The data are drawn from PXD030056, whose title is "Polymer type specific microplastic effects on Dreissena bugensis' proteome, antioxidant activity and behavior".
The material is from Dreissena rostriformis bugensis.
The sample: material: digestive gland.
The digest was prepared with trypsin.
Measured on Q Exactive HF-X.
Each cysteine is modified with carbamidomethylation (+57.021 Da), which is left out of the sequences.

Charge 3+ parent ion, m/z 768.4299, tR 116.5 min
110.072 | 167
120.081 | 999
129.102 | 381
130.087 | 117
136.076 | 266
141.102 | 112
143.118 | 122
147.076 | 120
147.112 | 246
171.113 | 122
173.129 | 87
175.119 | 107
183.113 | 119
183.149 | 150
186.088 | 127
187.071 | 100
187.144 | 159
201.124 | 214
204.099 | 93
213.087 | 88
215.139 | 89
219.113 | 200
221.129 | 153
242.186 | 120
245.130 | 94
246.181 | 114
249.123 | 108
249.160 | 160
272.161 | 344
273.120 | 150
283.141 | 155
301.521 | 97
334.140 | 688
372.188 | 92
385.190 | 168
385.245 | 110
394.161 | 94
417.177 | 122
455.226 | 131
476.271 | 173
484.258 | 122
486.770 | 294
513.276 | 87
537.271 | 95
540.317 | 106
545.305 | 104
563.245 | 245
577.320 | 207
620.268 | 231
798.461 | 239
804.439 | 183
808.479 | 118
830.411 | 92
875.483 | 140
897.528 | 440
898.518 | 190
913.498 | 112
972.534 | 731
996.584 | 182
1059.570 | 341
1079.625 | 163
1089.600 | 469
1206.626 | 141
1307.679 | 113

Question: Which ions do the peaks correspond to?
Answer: 120.081 is F immonium | 129.102 is y1-H2O | 130.087 is y1-NH3 | 143.118 is int(GI-CO) | 147.112 is y1 | 171.113 is int(GI) | 173.129 is int(VT-CO) | 183.113 is int(VT-H2O) | 186.088 is int(AN) | 187.144 is int(IT-CO) | 201.124 is int(VT) | 215.139 is int(IT) | 221.129 is int(TF-CO) | 242.186 is int(LK) | 246.181 is y2 | 249.123 is int(TF) | 272.161 is b3 | 283.141 is int(PAN) | 385.190 is int(PGMV) | 385.245 is b4 | 476.271 is y4 | 484.258 is int(PGMVV) | 486.770 is y9(2+) | 540.317 is b11-H2O(2+) | 577.320 is y5 | 798.461 is b8 | 804.439 is y7 | 875.483 is y8 | 897.528 is b9 | 972.534 is y9 | 996.584 is b10 | 1059.570 is y10 | 1079.625 is b11-H2O | 1206.626 is y11 | 1307.679 is y12

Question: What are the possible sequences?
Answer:
1) TGILKPGMVVTFSPANITTEVK (99%)

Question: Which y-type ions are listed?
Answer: y1, y2, y4, y5, y7, y8, y9, y10, y11 and y12.